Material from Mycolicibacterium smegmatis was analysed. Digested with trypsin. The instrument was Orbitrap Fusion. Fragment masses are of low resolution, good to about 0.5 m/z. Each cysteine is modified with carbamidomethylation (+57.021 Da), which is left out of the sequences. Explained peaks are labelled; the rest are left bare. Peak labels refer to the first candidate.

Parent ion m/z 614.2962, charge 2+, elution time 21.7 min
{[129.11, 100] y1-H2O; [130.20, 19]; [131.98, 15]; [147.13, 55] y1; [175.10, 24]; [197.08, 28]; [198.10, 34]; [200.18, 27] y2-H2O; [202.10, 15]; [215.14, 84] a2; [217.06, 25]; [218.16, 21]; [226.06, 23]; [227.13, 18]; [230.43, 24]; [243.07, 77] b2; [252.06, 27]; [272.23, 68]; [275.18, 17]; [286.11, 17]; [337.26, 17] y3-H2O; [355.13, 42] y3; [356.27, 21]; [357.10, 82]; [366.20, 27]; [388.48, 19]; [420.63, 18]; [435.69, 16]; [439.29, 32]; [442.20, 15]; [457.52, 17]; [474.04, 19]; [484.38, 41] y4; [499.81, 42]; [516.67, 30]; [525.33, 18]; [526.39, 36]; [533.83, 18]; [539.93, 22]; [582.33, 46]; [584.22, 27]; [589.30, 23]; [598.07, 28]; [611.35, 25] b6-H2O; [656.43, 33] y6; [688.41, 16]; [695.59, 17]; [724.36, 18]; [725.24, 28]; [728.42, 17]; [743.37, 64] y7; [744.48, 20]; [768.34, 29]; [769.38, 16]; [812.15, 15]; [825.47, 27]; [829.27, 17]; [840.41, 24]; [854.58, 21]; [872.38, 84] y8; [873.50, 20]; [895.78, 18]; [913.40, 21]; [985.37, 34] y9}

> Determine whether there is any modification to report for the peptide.
None to report.

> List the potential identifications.
ELIESGDEHAK
ID confidence: 0.99

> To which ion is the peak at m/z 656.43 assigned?
At m/z 656.43: y6, corresponding to the last 6 residues (GDEHAK), charge 1+.

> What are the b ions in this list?
b2.

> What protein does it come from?
Acetate kinase (ackA, A0QQK1), residues 268 to 278.